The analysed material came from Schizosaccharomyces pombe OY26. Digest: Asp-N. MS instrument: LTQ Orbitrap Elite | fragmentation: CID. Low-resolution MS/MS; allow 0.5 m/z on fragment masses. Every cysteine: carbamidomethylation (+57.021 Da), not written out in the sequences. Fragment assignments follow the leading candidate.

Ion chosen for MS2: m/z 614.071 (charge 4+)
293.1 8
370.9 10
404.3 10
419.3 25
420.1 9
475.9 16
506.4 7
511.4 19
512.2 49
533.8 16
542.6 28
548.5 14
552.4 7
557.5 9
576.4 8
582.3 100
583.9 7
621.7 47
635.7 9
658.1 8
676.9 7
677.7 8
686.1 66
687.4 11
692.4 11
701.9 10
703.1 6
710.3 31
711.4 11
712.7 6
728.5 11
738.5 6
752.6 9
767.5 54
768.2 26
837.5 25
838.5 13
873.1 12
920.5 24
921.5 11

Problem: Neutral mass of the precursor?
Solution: 2452.255 Da [(m/z − 1.00728) × 4].

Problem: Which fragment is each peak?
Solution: 419.3 y3 +MRL; 370.9 y6^2 +HAI; 837.5 y7 +P; 475.9 y8^2 +L; 511.4 y9^2 +A; 621.7 y11^2 +GY; 686.1 y12^2 +E; 767.5 y13^2 +Y; 512.2 y13^3; 582.3 y15^3 +PI; 710.3 b7; 404.3 b8^2 +P; 920.5 b9 +I; 542.6 b10^2 +Y; 752.6 b14^2; 676.9 y12-H2O^2; 692.4 b7-H2O; 635.7 b12^2 or b18-H2O^3; 711.4 b7 13C; 838.5 y7 13C; 921.5 b9 13C

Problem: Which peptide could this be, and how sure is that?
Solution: DGVTHTVPIYEGYALPHAIMRL (confident, 99%)

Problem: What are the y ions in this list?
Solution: y3, y6, y7, y8, y9, y11, y12, y13 and y15.

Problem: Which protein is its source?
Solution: Actin (act1, P10989), residues 157 to 178.

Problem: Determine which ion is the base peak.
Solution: m/z 582.3 = y15^3; the last 15 residues (PIYEGYALPHAIMRL), charge 3+.